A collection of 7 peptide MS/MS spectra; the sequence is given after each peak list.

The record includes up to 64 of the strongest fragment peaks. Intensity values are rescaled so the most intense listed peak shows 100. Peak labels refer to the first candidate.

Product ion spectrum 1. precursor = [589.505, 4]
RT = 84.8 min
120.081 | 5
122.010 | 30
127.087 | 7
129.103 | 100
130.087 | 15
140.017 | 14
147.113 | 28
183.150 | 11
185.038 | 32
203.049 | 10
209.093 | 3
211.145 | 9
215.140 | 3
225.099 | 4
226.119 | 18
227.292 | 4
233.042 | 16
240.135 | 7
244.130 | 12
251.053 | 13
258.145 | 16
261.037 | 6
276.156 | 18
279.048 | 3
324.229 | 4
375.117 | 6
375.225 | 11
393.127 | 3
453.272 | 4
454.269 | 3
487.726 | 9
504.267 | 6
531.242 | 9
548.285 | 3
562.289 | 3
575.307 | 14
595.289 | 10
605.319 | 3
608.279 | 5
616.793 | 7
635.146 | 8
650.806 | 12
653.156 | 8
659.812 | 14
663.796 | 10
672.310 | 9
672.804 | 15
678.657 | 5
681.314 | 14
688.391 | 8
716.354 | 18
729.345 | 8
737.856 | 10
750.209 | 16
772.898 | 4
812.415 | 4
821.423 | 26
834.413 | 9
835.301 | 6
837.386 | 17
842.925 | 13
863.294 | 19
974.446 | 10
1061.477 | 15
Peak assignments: 147.113 y1, 276.156 y2, 375.225 y3, 504.267 y4, 575.307 y5, 688.391 y6, 837.386 y7, 974.446 y8, 487.726 y8++, 1061.477 y9, 531.242 y9++, 616.793 y10++, 681.314 y11++, 737.856 y12++, 842.925 y14++, 562.289 y14+++, 279.048 b2, 129.103 y1-H2O, 130.087 y1-NH3, 258.145 y2-H2O, 608.279 y10-NH3++, 672.310 y11-H2O++, 672.804 y11-NH3++, 729.345 y12-NH3++, 834.413 y14-NH3++, 261.037 b2-H2O, 653.156 b5-H2O, 750.209 b6-H2O, 863.294 b7-H2O, 251.053 a2, 183.150 int(PL-CO), 211.145 int(PL), 225.099 int(SH), 244.130 int(DK), 324.229 int(PLL), 393.127 int(C[+45.9877]DK), 453.272 int(PLLE), 454.269 int(DKPL)
Best match: EC[+45.9877]C[+45.9877]DKPLLEK[+43.0058]SHC[+45.9877]IAEVEK
ID confidence: strong
Share of listed intensity explained: 64%; Source protein: Albumin (ALB, P02769); Taxon: Bos taurus

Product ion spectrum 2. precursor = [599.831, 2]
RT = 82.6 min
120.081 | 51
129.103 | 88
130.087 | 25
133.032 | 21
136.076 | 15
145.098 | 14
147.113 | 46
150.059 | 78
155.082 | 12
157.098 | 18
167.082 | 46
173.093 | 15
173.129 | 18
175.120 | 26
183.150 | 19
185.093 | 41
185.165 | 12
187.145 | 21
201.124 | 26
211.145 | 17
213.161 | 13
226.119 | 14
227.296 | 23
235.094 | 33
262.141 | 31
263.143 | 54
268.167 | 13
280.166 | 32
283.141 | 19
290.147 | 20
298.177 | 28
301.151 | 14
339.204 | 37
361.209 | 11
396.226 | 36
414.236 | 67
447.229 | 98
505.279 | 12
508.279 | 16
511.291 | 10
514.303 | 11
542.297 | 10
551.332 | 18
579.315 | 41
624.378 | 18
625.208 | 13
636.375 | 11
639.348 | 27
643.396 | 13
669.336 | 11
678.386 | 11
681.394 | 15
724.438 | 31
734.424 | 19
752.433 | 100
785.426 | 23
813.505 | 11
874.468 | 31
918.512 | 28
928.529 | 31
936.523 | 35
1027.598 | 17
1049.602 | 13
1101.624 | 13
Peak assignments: 150.059 y1, 263.143 y2, 447.229 y4, 785.426 y8, 301.151 b3, 414.236 b4, 511.291 b5, 624.378 b6, 681.394 b7, 752.433 b8, 936.523 b10, 1049.602 b11, 283.141 b3-H2O, 396.226 b4-H2O, 734.424 b8-H2O, 918.512 b10-H2O, 724.438 a8, 226.119 int(GAP), 268.167 int(PLG), 280.166 int(PSL-H2O), 298.177 int(PSL), 339.204 int(PLGA)
Best match: GDKLPLGAPSLM
ID confidence: very strong
Share of listed intensity explained: 45%

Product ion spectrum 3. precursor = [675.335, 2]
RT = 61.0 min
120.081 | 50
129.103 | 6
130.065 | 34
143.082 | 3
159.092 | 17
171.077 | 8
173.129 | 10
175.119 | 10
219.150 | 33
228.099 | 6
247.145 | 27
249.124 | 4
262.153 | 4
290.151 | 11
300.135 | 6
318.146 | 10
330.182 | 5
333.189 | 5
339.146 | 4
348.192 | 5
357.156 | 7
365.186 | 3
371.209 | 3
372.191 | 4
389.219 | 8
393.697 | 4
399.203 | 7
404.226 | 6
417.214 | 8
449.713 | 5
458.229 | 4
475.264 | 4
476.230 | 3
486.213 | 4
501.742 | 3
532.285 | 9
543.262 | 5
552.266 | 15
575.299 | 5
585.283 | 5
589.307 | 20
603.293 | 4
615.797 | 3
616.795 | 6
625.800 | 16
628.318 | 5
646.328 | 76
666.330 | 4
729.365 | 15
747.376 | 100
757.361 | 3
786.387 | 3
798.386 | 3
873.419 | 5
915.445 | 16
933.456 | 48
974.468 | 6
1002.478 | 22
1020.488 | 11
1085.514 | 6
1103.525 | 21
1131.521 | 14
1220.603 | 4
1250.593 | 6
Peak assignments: 175.119 y1, 262.153 y2, 333.189 y3, 404.226 y4, 475.264 y5, 532.285 y6, 589.307 y7, 646.328 y8, 747.376 y9, 933.456 y10, 1002.478 y11, 501.742 y11++, 1103.525 y12, 552.266 y12++, 1250.593 y13, 625.800 y13++, 247.145 b2, 348.192 b3, 417.214 b4, 603.293 b5, 628.318 y8-H2O, 729.365 y9-H2O, 365.186 y9-H2O++, 915.445 y10-H2O, 1085.514 y12-H2O, 543.262 y12-H2O++, 616.795 y13-H2O++, 330.182 b3-H2O, 399.203 b4-H2O, 585.283 b5-H2O, 219.150 a2, 389.219 a4, 575.299 a5, 666.330 p-H2O++, 143.082 int(AA), 171.077 int(TS[-18.0106]), 249.124 int(FT), 300.135 int(FTS[-18.0106]-H2O), 318.146 int(FTS[-18.0106]), 339.146 int(TS[-18.0106]W-H2O), 357.156 int(TS[-18.0106]W), 120.081 imm(F), 159.092 imm(W)
Best match: VFTS[-18.0106]WTGGGAAASR
ID confidence: strong
Share of listed intensity explained: 81%; Source protein: Protease 1 (P15636); Taxon: Achromobacter lyticus

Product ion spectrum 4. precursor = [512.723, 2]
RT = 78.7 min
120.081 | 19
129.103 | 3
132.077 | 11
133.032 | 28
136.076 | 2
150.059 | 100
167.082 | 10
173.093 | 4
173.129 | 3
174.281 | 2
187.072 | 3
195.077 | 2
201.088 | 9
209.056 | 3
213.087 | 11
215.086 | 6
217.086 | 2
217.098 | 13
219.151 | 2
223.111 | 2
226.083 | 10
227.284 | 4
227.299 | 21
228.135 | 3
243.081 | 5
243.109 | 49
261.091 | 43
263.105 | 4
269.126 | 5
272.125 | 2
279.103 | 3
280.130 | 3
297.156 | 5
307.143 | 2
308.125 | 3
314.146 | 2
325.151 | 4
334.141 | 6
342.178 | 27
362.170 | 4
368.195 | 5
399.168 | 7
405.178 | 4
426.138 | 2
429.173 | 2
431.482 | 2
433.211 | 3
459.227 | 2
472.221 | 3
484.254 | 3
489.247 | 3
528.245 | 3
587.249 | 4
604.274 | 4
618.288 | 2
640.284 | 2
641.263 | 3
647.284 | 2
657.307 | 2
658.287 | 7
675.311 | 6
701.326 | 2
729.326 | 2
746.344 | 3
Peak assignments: 150.059 y1, 279.103 y2, 243.109 b2, 342.178 b3, 489.247 b4, 604.274 b5, 675.311 b6, 746.344 b7, 261.091 y2-H2O, 226.083 b2-NH3, 325.151 b3-NH3, 472.221 b4-NH3, 587.249 b5-NH3, 657.307 b6-H2O, 658.287 b6-NH3, 729.326 b7-NH3, 173.093 int(AE-CO), 187.072 int(DA), 201.088 int(AE), 228.135 int(QV), 263.105 int(FD), 272.125 int(AAE), 334.141 int(FDA), 362.170 int(VFD), 405.178 int(FDAA), 433.211 int(VFDA), 120.081 imm(F)
Best match: NQVFDAAEM
ID confidence: very strong
Share of listed intensity explained: 64%

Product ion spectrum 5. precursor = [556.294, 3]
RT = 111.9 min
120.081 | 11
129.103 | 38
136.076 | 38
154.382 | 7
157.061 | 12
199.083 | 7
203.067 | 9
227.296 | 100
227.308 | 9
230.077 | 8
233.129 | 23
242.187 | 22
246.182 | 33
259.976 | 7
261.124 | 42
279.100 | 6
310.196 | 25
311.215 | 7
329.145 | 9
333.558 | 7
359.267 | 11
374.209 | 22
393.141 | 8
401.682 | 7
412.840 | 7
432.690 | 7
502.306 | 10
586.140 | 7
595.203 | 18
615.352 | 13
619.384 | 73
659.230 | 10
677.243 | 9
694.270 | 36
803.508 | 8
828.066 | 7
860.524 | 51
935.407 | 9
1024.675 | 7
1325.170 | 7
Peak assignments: 246.182 y2, 359.267 y3, 619.384 y5, 310.196 y5++, 803.508 y7, 860.524 y8, 203.067 b2, 595.203 b5, 694.270 b6, 935.407 b9, 677.243 b6-NH3, 230.077 int(DN), 233.129 int(PY-CO), 242.187 int(LK), 261.124 int(PY), 279.100 int(DY), 329.145 int(DNV), 374.209 int(LPY), 393.141 int(YDN), 502.306 int(PYLK), 136.076 imm(Y)
Best match: SDYDNVIGALPYLKV
ID confidence: very strong
Share of listed intensity explained: 63%; Source protein: Large ribosomal subunit protein bL35c (RPL35, Q8VZ55); Taxon: Arabidopsis thaliana

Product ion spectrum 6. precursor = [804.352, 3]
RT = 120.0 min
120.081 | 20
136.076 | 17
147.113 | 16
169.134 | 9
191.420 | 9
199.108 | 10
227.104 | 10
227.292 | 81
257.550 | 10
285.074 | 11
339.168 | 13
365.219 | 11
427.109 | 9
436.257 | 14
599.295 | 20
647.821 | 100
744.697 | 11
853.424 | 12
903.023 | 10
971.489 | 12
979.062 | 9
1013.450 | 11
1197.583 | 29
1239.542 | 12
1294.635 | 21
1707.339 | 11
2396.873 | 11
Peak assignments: 147.113 y1, 365.219 y3, 436.257 y4, 971.489 y9, 1197.583 y11, 599.295 y11++, 1294.635 y12, 647.821 y12++, 427.109 b3, 285.074 a2, 199.108 int(PE-CO), 227.104 int(PE), 120.081 imm(F), 136.076 imm(Y)
Best match: C[+45.9877]YNSLC[+45.9877]LEVPPEASTFEAFAK
ID confidence: strong
Share of listed intensity explained: 59%

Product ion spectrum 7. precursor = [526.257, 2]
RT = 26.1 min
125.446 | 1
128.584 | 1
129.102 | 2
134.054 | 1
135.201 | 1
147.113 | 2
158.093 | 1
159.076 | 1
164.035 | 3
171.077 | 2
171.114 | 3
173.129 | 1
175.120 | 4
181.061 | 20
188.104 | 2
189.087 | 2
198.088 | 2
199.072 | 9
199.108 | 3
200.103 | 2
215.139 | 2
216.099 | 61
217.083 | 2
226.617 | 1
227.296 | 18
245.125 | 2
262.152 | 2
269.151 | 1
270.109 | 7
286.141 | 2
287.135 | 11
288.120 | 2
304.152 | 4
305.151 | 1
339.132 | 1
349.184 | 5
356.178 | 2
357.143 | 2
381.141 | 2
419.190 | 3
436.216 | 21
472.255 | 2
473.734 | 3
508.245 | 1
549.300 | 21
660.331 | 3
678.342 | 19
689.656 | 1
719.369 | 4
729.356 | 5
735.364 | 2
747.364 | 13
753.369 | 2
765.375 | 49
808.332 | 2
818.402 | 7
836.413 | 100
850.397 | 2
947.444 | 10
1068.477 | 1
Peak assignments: 175.120 y1, 262.152 y2, 349.184 y3, 436.216 y4, 549.300 y5, 678.342 y6, 765.375 y7, 836.413 y8, 216.099 b2, 287.135 b3, 158.093 y1-NH3, 245.125 y2-NH3, 419.190 y4-NH3, 660.331 y6-H2O, 747.364 y7-H2O, 818.402 y8-H2O, 947.444 y9-NH3, 473.734 y9-H2O++, 198.088 b2-H2O, 199.072 b2-NH3, 270.109 b3-NH3, 357.143 b4-NH3, 188.104 a2, 159.076 int(AS), 189.087 int(SE-CO), 200.103 int(QA), 217.083 int(SE), 288.120 int(ASE)
Best match: SQASEISSSR
ID confidence: very strong
Share of listed intensity explained: 79%

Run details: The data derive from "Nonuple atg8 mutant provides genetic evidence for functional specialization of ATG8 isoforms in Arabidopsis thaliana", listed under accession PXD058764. Organism of origin: Arabidopsis thaliana. Sample details: strain: Col-0; material: seedlings, 7-day-old; extract: streptavidin pull-down of biotinylated proteins, on-bead trypsin digest. The protease here was trypsin. Run on Orbitrap Exploris 480, fragmented with HCD.